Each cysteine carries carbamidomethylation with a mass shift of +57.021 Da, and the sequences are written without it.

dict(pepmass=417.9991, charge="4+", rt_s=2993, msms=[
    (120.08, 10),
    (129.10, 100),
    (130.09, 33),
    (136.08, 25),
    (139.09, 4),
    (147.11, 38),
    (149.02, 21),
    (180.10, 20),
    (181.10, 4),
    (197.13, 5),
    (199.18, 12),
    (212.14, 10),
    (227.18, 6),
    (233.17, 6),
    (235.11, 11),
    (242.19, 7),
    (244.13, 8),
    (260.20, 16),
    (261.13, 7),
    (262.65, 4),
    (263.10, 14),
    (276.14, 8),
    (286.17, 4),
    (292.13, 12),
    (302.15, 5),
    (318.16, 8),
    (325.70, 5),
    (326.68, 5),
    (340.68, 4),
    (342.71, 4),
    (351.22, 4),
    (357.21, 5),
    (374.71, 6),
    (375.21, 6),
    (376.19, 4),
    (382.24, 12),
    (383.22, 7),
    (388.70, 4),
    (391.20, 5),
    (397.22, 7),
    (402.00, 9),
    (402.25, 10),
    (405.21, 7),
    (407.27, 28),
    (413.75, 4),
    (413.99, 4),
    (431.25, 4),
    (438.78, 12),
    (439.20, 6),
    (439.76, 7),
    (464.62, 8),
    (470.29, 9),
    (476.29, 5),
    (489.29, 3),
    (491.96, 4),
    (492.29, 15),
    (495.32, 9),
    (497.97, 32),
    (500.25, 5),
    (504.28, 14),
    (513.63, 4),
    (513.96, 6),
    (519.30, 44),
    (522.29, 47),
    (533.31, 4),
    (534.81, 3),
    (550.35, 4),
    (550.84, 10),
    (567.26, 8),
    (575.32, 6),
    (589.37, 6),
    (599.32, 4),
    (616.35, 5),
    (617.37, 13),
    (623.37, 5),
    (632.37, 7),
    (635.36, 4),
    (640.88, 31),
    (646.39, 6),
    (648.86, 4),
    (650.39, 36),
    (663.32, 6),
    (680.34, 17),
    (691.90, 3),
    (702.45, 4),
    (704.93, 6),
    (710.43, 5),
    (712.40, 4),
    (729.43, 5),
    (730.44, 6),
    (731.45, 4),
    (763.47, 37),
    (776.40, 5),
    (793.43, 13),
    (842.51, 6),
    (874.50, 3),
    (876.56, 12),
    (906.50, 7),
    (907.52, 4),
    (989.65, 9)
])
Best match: IM(ox)KYQLLLKDFLK 0.99
PTMs: oxidation on M2; Elemental formula: C80H133N17O19S; Order taken from the database: Y4-Q5
Marked peaks: 120.08: imm. F, 129.10: y_1-H2O, 130.09: y_1-NH3, 136.08: imm. Y, 147.11: y_1, 197.13: b_2-CH4SO, 199.18: internal LL-CO, 227.18: internal LL, 235.11: internal DF-CO, 242.19: y_2-H2O, 244.13: internal KD, 260.20: y_2, 261.13: b_2, 263.10: internal DF, 276.14: internal M(ox)K, 292.13: internal YQ, 325.70: y_5^2+, 340.68: b_5^2+, 357.21: internal LKD, 376.19: internal DFL, 382.24: y_6^2+, 388.70: b_6-NH3^2+, 391.20: internal KDF, 397.22: b_6^2+, 402.00: prec-CH4SO^4+, 402.25: prec-CH4SO^4+ isotope, 405.21: internal YQL, 407.27: y_3, 413.75: prec-NH3^4+, 413.99: prec-NH3^4+ isotope, 438.78: y_7^2+, 439.20: internal M(ox)KY, 470.29: y_11^3+, 495.32: y_8^2+, 504.28: y_4-H2O, 519.30: y_12^3+, 522.29: y_4, 533.31: internal KYQL, 550.35: y_9-H2O^2+, 550.84: y_9-NH3^2+, 567.26: internal M(ox)KYQ, 616.35: b_5-CH4SO, 632.37: y_5-H2O, 640.88: y_10^2+, 650.39: y_5, 663.32: b_5-NH3, 680.34: b_5, 704.93: y_11^2+, 729.43: b_6-CH4SO, 763.47: y_6, 776.40: b_6-NH3, 793.43: b_6, 842.51: b_7-CH4SO, 876.56: y_7, 906.50: b_7, 989.65: y_8

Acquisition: The specimen is from Homo sapiens. Peptides were generated by digestion with trypsin. Which fragmentation method? HCD.